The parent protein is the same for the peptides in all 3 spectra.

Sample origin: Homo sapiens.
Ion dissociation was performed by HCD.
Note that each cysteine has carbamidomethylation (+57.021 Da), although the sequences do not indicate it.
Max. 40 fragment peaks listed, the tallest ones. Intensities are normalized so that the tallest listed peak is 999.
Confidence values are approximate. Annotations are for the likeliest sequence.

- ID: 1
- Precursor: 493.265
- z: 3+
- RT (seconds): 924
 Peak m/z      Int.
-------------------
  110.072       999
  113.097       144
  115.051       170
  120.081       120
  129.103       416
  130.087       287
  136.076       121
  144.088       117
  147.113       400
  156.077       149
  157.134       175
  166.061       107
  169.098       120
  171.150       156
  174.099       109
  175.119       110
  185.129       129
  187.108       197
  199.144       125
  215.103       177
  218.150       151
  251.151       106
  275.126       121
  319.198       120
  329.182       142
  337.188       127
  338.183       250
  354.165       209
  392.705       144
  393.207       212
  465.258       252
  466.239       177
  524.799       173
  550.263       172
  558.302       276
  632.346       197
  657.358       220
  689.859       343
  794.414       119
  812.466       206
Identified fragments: {"147.113": "y1", "218.150": "y2", "319.198": "y3", "812.466": "y8", "524.799": "y10++", "632.346": "y12++", "689.859": "y13++", "215.103": "b2", "129.103": "y1-H2O", "130.087": "y1-NH3", "275.126": "b5-H2O++", "187.108": "a2", "110.072": "immonium H"}
Interpretation: VDSQHVGHSVLTAK (0.99)

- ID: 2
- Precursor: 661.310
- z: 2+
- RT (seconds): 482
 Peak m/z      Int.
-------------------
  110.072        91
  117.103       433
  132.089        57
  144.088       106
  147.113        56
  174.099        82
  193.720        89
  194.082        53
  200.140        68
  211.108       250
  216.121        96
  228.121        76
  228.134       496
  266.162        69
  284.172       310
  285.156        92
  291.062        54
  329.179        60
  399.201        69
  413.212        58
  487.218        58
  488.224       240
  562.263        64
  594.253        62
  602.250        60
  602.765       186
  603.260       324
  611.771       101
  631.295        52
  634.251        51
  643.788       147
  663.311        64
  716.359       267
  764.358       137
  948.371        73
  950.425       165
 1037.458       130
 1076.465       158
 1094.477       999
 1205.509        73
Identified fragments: {"147.113": "y1", "284.172": "y2", "399.201": "y3", "562.263": "y4", "663.311": "y5", "764.358": "y6", "950.425": "y8", "1037.458": "y9", "1094.477": "y10", "611.771": "y11++", "228.134": "b2", "285.156": "b3", "266.162": "y2-H2O", "1076.465": "y10-H2O", "1205.509": "y11-NH3", "602.765": "y11-H2O++", "603.260": "y11-NH3++", "211.108": "b2-NH3", "200.140": "a2", "110.072": "immonium H"}
Interpretation: VQGSGETTYDHK (0.90)

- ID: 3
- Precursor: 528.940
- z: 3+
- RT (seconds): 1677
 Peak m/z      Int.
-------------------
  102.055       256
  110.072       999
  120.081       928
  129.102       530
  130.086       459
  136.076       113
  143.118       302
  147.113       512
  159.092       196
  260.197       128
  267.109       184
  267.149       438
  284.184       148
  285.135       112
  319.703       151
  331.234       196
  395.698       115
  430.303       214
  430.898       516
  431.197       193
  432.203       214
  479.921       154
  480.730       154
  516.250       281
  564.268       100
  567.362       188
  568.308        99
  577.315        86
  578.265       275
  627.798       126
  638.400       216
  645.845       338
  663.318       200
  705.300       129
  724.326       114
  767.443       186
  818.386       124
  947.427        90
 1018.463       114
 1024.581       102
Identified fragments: {"147.113": "y1", "260.197": "y2", "331.234": "y3", "430.303": "y4", "567.362": "y5", "284.184": "y5++", "638.400": "y6", "319.703": "y6++", "767.443": "y7", "1024.581": "y10", "577.315": "y11++", "645.845": "y12++", "430.898": "y12+++", "479.921": "y13+++", "432.203": "b3", "705.300": "b6", "818.386": "b7", "947.427": "b8", "1018.463": "b9", "578.265": "b10++", "627.798": "b11++", "663.318": "b12++", "129.102": "y1-H2O", "130.086": "y1-NH3", "568.308": "y11-H2O++", "267.149": "a2", "267.109": "internal HE", "285.135": "internal FH", "102.055": "immonium E", "110.072": "immonium H", "120.081": "immonium F"}
Interpretation: FFHESGLEAHVALK (0.90)

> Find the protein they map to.
Apolipoprotein B-100 (APOB, P04114).